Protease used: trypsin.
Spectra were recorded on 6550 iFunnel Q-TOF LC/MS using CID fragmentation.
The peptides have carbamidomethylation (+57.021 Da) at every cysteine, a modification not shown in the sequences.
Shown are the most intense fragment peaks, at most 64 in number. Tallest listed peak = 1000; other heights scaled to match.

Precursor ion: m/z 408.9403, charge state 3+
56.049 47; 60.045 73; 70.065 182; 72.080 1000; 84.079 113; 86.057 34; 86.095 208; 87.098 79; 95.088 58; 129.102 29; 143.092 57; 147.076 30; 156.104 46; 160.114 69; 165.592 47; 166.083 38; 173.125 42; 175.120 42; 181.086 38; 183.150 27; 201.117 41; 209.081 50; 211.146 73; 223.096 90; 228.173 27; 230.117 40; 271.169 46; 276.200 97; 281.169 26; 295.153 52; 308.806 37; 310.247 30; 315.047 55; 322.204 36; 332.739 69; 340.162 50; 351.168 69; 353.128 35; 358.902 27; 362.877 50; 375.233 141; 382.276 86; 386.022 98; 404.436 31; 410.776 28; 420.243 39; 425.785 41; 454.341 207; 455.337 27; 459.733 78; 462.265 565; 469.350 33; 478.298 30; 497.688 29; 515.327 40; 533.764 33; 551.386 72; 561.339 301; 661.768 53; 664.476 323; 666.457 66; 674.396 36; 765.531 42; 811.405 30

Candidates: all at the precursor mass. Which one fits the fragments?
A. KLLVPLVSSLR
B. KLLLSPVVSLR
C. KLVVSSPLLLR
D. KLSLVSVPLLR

Pick A, KLLVPLVSSLR.

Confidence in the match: 99%
Interpreted peaks: imm(V) 72.08; y4 462.27; b6 664.48; y5 561.34; imm(L/I) 86.10; b4 454.34; imm(P) 70.07; y3 375.23; imm(K-NH3) 84.08; b5++ 276.20; b7++ 382.28; internal-PL 211.15; imm(S) 60.05; b5 551.39; b6++ 332.74; y1 175.12; b8++ 425.79; internal-PL-CO 183.15; y5++ 281.17